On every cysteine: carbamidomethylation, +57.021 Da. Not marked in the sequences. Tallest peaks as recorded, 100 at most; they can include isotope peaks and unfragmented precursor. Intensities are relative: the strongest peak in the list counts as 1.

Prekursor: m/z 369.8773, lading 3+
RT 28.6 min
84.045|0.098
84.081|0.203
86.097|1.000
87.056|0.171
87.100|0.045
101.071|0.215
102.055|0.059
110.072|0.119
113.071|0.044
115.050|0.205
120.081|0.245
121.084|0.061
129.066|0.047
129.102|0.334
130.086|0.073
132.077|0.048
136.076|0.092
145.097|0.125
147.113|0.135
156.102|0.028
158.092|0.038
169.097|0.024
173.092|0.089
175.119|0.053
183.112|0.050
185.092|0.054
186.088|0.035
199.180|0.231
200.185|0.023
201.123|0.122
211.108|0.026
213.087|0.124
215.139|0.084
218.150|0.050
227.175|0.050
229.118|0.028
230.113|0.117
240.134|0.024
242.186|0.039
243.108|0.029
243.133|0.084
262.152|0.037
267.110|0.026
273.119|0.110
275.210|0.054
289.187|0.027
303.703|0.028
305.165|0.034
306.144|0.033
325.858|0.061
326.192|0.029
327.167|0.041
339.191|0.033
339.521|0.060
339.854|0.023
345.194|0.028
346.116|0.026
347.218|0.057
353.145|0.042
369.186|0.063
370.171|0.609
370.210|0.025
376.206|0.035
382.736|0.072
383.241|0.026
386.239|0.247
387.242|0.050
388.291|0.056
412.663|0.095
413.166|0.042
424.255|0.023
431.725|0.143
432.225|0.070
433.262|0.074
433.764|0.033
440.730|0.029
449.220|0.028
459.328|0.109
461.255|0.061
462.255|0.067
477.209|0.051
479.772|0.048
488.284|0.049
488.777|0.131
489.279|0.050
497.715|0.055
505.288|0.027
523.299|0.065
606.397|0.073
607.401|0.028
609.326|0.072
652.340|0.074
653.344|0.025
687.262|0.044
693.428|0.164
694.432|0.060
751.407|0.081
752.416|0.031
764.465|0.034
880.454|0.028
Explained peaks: imm. Q-NH3 at 84.045 | imm. K-NH3 at 84.081 | imm. L/I at 86.097 | a(2) at 87.056 | imm. L/I isotope at 87.100 | imm. Q at 101.071 | b(2) at 115.050 | imm. F at 120.081 | imm. F isotope at 121.084 | y(1)-H2O at 129.102 | y(1)-NH3 at 130.086 | y(1) at 147.113 | b(3) at 243.108 | y(2) at 275.210 | y(5)²⁺ at 303.703 | internal ASF at 306.144 | y(6)²⁺ at 347.218 | y(7)²⁺ at 382.736 | y(7)²⁺ isotope at 383.241 | y(3) at 388.291 | y(8)-H2O²⁺ at 424.255 | y(8)²⁺ at 433.262 | y(8)²⁺ isotope at 433.764 | y(4) at 459.328 | y(9)-H2O²⁺ at 488.284 | y(9)-NH3²⁺ at 488.777 | y(9)-NH3²⁺ isotope at 489.279 | y(5) at 606.397 | y(5) isotope at 607.401 | y(6) at 693.428 | y(6) isotope at 694.432 | y(7) at 764.465
ID: GGQTASFALKK
How sure: 99%
Elemental formula: C49H82N14O15
Precursor error: +1.5 ppm
Share of listed intensity explained: 46%
Backbone bonds with an ion: 9 of 10
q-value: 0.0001
Protein: GTP-binding protein 1 (GTPBP1, O00178)
Residues: 457-467
Species: Homo sapiens
Neutral mass: 1106.610 Da
Order not shown by the fragments: none

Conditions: Source species: Homo sapiens. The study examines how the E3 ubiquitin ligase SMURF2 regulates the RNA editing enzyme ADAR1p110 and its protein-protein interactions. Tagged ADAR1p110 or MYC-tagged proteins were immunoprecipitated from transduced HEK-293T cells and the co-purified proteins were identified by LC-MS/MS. Transduced HEK-293T cells lysed in 1% NP-40; anti-FLAG or anti-MYC immunoprecipitation, urea wash and 8 M urea elution; LC-MS/MS on Q Exactive, searched as human isoforms database. The sample: strain: HEK-293T; material: cells. The digest was prepared with trypsin. Instrument = Q Exactive; fragmentation = HCD.